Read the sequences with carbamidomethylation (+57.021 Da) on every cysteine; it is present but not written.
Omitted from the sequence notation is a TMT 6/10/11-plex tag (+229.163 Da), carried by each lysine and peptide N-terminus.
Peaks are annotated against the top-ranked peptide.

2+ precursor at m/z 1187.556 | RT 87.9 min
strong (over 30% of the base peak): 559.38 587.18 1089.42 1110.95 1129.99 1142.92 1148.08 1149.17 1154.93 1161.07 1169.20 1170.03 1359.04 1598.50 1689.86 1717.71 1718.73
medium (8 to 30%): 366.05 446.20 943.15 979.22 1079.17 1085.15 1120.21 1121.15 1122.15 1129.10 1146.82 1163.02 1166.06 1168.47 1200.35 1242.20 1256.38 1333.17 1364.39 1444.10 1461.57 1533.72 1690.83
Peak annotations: 446.20 = b2 | 559.38 = b3 | 587.18 = y5 | 1533.72 = y14-H3PO4 | 1689.86 = b14-H3PO4 | 1690.83 = b14-H3PO4 13C | 1717.71 = y16-H3PO4 | 1718.73 = y15
Peptide call: ESLPSTVS[+79.9663]ANSLYEPEGER (30%); alternatively ESLPS[+79.9663]TVSANSLYEPEGER (25%); alternatively ESLPST[+79.9663]VSANSLYEPEGER (20%); alternatively ESLPSTVSANS[+79.9663]LYEPEGER (15%)
These differ only in where the modification sits.
From protein: Arf-GAP with coiled-coil, ANK repeat and PH domain-containing protein 2 (Acap2, Q6ZQK5)
Protein positions: 566-584
Measured neutral mass: 2373.097 Da

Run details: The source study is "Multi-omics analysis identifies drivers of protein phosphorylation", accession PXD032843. Origin (species): Mus musculus. Recorded for this sample: strain: Collaborative Cross strains (mixed in multiplex); material: liver; treatment: fasted 6 hours; extract: Fe-NTA phosphopeptide enrichment; multiplexed samples: male and female mice of 58 Collaborative Cross strains plus pooled reference. Digestion was done with trypsin. Precursor fragmentation: CID. MS2 resolution: low (0.5 m/z tolerance).